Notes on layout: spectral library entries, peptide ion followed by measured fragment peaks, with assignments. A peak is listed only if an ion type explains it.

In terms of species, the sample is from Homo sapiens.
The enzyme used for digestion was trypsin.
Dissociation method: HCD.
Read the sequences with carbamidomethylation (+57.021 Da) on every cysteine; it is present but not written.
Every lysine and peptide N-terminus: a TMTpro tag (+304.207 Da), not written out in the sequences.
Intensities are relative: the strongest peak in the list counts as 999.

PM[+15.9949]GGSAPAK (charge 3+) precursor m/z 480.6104
305.215 726 whole tag
310.209 537 y3^2
451.320 999 y1
485.304 101 b2-64
522.357 843 y2
542.326 47 b3-64
549.302 353 b2
599.345 68 b4-64
601.399 45 y3-18
606.324 60 b3
619.409 947 y3
663.343 170 b4
686.378 173 b5-64
722.381 87 a5
732.365 314 b5-18
750.376 263 b5
757.415 107 b6-64
793.418 57 a6
803.402 57 b6-18
821.410 129 b6
Estimated confidence: secure, 98%

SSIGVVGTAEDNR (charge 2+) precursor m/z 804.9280
158.092 28 y1-17
175.119 183 y1
272.135 163 y2-17
289.162 999 y2
305.215 98 whole tag
364.252 42 a1
392.249 100 b1
404.188 123 y3
479.281 96 b2
533.227 29 y4
564.370 51 a3
592.364 75 b3
649.386 176 b4
720.460 54 a5
748.455 241 b5
762.336 97 y7
795.921 38 parent-18^2
796.415 45 parent-17^2
847.523 93 b6
861.403 86 y8
904.542 26 b7
960.482 29 y9
1017.494 140 y10
1130.579 60 y11
1217.610 58 y12
1320.695 82 b11
Estimated confidence: secure, 99%

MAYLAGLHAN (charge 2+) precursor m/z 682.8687
110.071 999 Imm-H
209.103 265 int(HA)
324.130 45 y3-17
341.158 184 y3
436.256 65 b1
507.296 73 b2
670.359 355 b3
783.437 205 b4
854.479 114 b5
911.499 452 b6
996.591 92 a7
1024.581 201 b7
Estimated confidence: secure, 99%

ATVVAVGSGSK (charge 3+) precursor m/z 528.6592
117.066 47 int(GS-28)
143.118 75 int(VA-28)
145.061 68 int(GS)
157.097 40 int(VG)
171.113 63 int(VA)
228.134 22 int(AVG)
244.130 11 int(VGS)
260.675 32 y2-18^2
269.680 18 y2^2
289.186 66 y3-18^2
305.216 51 whole tag
332.702 50 y4-18^2
348.257 15 a1
361.213 65 y5-18^2
376.253 83 b1
410.747 17 y6-18^2
449.307 13 a2
451.321 212 y1
459.290 46 b2-18
477.300 222 b2
520.342 26 y2-18
538.353 184 y2
548.374 80 a3
558.358 79 b3-18
576.368 999 b3
595.374 243 y3
647.443 42 a4
664.397 40 y4-18
675.437 709 b4
682.405 139 y4
718.479 28 a5
721.417 142 y5-18
739.427 344 y5
746.473 708 b5
820.483 21 y6-18
838.493 36 y6
845.540 31 b6
891.526 16 y7-18
902.563 11 b7
909.534 14 y7
Estimated confidence: secure, 99%

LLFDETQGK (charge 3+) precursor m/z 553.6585
120.081 562 Imm-F
186.087 24 int(QG)
212.103 39 int(TQ-18)
217.082 59 int(DE-28)
226.164 72 y1^2
230.113 87 int(TQ)
235.108 24 int(FD-28)
245.076 130 int(DE)
254.674 61 y2^2
263.102 147 int(FD)
305.215 148 whole tag
328.113 71 int(DET-18)
346.124 15 int(DET)
360.715 15 y4-17^2
376.186 28 int(LFD)
390.304 129 a1
392.144 21 int(FDE)
418.299 592 b1
451.320 250 y1
503.388 59 a2
508.342 999 y2
531.383 839 b2
618.389 43 y3-18
619.374 248 y3-17
636.400 200 y3
650.457 77 a3
678.451 326 b3
737.447 65 y4
793.477 661 b4
894.525 69 a5
922.520 246 b5
1005.558 50 b6-18
1023.573 29 b6
Estimated confidence: secure, 99%